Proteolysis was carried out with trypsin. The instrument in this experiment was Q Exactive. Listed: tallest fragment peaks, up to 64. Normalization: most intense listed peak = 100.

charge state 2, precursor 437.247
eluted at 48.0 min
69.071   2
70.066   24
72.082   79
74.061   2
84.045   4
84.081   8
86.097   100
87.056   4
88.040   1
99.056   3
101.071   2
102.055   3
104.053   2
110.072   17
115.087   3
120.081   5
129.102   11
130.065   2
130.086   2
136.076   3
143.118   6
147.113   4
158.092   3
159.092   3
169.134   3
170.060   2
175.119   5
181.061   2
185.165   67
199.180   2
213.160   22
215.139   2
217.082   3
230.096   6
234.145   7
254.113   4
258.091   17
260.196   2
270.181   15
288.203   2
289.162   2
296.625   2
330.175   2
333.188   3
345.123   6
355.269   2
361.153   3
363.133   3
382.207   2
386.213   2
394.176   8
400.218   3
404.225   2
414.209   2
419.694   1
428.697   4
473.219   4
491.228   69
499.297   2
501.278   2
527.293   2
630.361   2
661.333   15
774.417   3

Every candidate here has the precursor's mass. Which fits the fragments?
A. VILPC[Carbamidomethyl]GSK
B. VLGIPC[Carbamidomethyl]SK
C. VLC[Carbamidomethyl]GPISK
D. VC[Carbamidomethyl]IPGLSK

Select B (VLGIPC[Carbamidomethyl]SK). Matching the b and y ions to the spectrum gives 5 for A, 8 for B, 5 for C and 3 for D.

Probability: 99%
Fragment assignments: {"86.097": "imm. L/I", "72.082": "imm. V", "491.228": "y4", "185.165": "a2", "70.066": "imm. P", "213.160": "b2", "258.091": "internal-PC[Carbamidomethyl]", "270.181": "b3", "661.333": "y6", "129.102": "y1-H2O", "84.081": "imm. K-NH3", "394.176": "y3", "234.145": "y2", "230.096": "internal-PC[Carbamidomethyl]-CO", "345.123": "internal-PC[Carbamidomethyl]S", "147.113": "y1", "473.219": "y4-H2O", "774.417": "y7", "130.086": "y1-NH3"}